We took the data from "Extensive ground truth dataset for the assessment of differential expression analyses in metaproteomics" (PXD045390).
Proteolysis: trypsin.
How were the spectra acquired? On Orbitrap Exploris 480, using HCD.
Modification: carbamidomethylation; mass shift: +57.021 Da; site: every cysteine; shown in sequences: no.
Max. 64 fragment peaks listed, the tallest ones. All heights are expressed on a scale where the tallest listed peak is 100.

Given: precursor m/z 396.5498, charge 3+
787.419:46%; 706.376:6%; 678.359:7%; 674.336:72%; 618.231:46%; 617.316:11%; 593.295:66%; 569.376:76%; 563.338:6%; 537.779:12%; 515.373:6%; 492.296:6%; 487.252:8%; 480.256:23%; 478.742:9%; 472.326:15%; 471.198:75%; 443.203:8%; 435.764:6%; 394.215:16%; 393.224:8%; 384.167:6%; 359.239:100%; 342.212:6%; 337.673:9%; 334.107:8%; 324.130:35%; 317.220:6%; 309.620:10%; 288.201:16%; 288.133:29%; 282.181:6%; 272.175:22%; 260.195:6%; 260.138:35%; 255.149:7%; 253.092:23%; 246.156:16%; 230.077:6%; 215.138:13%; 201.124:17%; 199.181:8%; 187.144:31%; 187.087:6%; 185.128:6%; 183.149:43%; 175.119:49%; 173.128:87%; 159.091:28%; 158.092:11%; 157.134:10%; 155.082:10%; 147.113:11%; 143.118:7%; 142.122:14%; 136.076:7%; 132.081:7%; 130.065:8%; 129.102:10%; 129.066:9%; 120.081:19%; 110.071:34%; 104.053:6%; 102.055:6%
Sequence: ITWLGHSAFR
Match probability: 99%
Theoretical neutral mass: 1186.6247 Da; Precursor mass error: +2.4 ppm; Backbone bonds with an ion: 8 of 9; Order taken from the database: A8-F9
Annotated peaks:
  110.07 imm(H)
  120.08 imm(F)
  158.09 y1-NH3
  159.09 imm(W)
  175.12 y1
  187.14 a2
  215.14 b2
  337.67 y6²⁺
  393.22 y3
  394.22 y7²⁺
  443.20 int HSAF
  478.74 y8-NH3²⁺
  480.26 y4
  487.25 y8²⁺
  537.78 y9²⁺
  617.32 y5
  674.34 y6
  787.42 y7
Likely also present: DHAFM[+15.9949]PIAIR [z=3] - b2 253.09, y2 288.20, b3 324.13, y3 359.24, b4 471.20, y4 472.33, y5 569.38, b5 618.23